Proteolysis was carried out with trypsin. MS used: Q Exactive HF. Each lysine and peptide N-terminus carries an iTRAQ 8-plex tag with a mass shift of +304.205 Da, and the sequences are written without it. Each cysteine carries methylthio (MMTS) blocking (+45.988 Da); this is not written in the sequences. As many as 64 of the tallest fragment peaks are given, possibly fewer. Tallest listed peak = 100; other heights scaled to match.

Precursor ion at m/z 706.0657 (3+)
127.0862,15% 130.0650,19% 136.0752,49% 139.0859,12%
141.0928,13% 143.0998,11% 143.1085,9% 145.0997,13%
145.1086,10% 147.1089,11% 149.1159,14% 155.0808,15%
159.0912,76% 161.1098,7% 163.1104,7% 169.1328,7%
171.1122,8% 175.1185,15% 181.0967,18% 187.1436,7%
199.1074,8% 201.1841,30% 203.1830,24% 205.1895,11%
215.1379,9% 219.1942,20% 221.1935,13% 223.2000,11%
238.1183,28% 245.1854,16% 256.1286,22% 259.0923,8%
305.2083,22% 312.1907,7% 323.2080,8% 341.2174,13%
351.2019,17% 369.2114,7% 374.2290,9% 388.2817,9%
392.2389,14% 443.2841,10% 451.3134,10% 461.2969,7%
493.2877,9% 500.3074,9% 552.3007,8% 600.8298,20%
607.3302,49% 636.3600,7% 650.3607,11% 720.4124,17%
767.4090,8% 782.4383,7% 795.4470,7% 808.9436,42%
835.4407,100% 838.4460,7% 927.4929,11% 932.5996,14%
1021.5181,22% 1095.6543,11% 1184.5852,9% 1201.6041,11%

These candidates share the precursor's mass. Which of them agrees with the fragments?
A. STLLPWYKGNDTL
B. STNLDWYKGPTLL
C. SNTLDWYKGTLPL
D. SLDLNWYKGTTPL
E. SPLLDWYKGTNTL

Best fit: B

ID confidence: very strong, 99%
Peak annotations:
- y2, 245.1854
- y4, 443.2841
- y5, 500.3074
- y6, 932.5996
- y7, 1095.6543
- b1, 392.2389
- b2, 493.2877
- b3, 607.3302
- b4, 720.4124
- b5, 835.4407
- b6, 1021.5181
- b7, 1184.5852
- b8++, 808.9436
- b11-H2O++, 927.4929
- GP-CO internal, 127.0862
- GP internal, 155.0808
- PT-CO internal, 171.1122
- PT-H2O internal, 181.0967
- TL-CO internal, 187.1436
- PT internal, 199.1074
- TL internal, 215.1379
- GPT-H2O internal, 238.1183
- GPT internal, 256.1286
- PTL internal, 312.1907
- GPTL internal, 369.2114
- imm(Y), 136.0752
- imm(W), 159.0912
- cleaved tag, 305.2083